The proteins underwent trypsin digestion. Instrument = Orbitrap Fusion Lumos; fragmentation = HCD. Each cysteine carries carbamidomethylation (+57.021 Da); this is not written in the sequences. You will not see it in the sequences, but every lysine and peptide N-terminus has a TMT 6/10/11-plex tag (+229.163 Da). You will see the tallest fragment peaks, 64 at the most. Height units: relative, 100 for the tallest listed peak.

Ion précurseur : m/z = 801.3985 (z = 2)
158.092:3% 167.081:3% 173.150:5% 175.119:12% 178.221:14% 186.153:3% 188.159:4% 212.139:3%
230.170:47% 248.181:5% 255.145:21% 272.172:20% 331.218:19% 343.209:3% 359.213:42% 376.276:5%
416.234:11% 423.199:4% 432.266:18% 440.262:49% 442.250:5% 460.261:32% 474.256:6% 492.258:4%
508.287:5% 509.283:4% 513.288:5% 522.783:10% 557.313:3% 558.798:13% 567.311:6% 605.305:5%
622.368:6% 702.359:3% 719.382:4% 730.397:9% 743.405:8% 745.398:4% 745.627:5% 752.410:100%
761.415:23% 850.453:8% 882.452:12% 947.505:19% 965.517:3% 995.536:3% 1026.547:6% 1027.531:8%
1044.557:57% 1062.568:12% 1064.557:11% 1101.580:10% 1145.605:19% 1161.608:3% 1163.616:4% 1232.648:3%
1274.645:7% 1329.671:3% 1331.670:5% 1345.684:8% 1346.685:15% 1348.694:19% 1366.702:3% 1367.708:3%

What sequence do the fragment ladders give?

The 2+ precursor at m/z 801.3985 corresponds to a neutral mass of 1600.782 Da.

The y series goes from the C-terminus, and its starting value is water plus a proton (19.018):
y1 175.119: +156.101 = R
y2 272.172: +97.053 = P
y3 343.209: +71.037 = A
y4 440.262: +97.053 = P
Last y ion to MH+: 1161.53 = unidentified residues

Stepping through the b ions from the N-terminus, beginning from a proton (1.007):
b1 359.213: +358.206 = E with the terminal +229.16
b2 460.261: +101.048 = T
b3 557.313: +97.052 = P
b ion 882.452: +325.139 = unidentified residues
b ion 995.536: +113.084 = L/I

Across the two ladders, b 995.536 to the complement of y 440.262: 167.00 = S(+79.97)

Sequence with mass gaps: ETP<325.139>LS[Phospho]PAPR. Leu and Ile weigh the same, so both are written L.

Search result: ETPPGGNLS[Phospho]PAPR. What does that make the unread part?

325.139: PGGN, 325.139 by calculation
Calculated mass 1600.781 Da; observed 1600.782 Da.

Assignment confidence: very strong
Identified fragments:
- y1-NH3, 158.092
- y1, 175.119
- tag ion, 230.170
- y2-NH3, 255.145
- y2, 272.172
- a1, 331.218
- y3, 343.209
- b1, 359.213
- int PPGGN, 423.199
- a2, 432.266
- y4, 440.262
- b2-H2O, 442.250
- b2, 460.261
- y10-H3PO4^2+, 474.256
- y5-H3PO4, 509.283
- y11-H3PO4^2+, 522.783
- b3, 557.313
- y6-H3PO4, 622.368
- parent-H3PO4^2+, 752.410
- y9-H3PO4, 850.453
- b7, 882.452
- y10-H3PO4, 947.505
- b8, 995.536
- y11-H3PO4, 1044.557
- b9-H3PO4, 1064.557
- y12-H3PO4, 1145.605
- b10-H3PO4, 1161.608
- b11-H3PO4, 1232.648